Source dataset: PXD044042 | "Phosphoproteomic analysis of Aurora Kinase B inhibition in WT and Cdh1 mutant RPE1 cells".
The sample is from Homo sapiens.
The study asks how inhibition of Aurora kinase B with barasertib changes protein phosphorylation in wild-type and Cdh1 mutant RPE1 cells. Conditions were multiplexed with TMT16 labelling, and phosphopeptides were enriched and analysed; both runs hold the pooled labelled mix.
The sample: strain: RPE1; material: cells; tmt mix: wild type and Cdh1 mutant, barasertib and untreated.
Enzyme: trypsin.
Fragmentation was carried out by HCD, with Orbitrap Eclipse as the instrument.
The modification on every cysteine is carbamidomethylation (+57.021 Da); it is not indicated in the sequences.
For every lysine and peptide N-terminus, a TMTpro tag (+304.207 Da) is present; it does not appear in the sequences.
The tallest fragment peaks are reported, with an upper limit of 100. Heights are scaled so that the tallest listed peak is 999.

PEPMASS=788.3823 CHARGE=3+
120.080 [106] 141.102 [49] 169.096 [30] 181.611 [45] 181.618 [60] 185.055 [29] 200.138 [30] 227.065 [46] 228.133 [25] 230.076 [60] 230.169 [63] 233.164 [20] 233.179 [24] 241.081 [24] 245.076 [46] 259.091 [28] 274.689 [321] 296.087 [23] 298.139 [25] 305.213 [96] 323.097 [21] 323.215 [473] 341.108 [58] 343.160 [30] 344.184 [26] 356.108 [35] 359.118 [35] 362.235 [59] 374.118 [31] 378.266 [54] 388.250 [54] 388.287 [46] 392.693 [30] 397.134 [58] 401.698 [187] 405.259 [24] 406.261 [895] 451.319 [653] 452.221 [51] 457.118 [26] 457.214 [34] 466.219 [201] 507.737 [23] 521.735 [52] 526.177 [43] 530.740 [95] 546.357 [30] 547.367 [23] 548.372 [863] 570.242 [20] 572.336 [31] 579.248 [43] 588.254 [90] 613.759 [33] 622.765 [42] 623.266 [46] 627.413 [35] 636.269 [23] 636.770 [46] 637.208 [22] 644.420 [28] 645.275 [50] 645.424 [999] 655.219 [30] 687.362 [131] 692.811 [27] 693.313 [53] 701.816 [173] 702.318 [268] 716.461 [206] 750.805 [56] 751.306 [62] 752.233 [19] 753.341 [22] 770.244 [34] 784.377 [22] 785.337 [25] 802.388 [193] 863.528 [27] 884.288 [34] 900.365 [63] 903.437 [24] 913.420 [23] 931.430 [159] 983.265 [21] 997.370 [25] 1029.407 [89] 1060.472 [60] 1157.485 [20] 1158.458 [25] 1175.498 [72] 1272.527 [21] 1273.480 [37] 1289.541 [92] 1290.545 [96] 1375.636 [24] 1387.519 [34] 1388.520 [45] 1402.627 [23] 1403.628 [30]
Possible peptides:
1. TPS[+79.9663]DDEEDNLFAPPK	0.85
2. T[+79.9663]PSDDEEDNLFAPPK	0.10
Same sequence; the site is what is uncertain.
Calculated mass: 2362.1227 Da; Error: +1.0 ppm; Residues the ladder does not order: P2-D4
Fragment annotation under the best match: [(120.080, "Imm-F"), (141.102, "int(AP-CO)"), (169.096, "int(AP)"), (200.138, "int(NL-CO)"), (227.065, "int(DE-H2O)"), (228.133, "int(NL)"), (230.076, "int(DN)"), (241.081, "int(EE-H2O)"), (245.076, "int(DE)"), (259.091, "int(EE)"), (274.689, "y2++"), (305.213, "tag ion"), (323.215, "y3++"), (341.108, "int(EDN-H2O)"), (343.160, "int(DNL)"), (356.108, "int(DEE-H2O)"), (359.118, "int(EDN)"), (374.118, "int(DEE)"), (378.266, "a1+"), (406.261, "b1+"), (451.319, "y1+"), (548.372, "y2+"), (572.336, "b3-H3PO4+"), (627.413, "y3-H2O+"), (645.424, "y3+"), (687.362, "b4-H3PO4+"), (716.461, "y4+"), (785.337, "b4+"), (802.388, "b5-H3PO4+"), (863.528, "y5+"), (900.365, "b5+"), (931.430, "b6-H3PO4+"), (1029.407, "b6+"), (1060.472, "b7-H3PO4+"), (1158.458, "b7+"), (1175.498, "b8-H3PO4+"), (1273.480, "b8+"), (1289.541, "b9-H3PO4+"), (1290.545, "b9-H3PO4+ isotope"), (1387.519, "b9+"), (1388.520, "b9+ isotope"), (1402.627, "b10-H3PO4+"), (1403.628, "b10-H3PO4+ isotope")]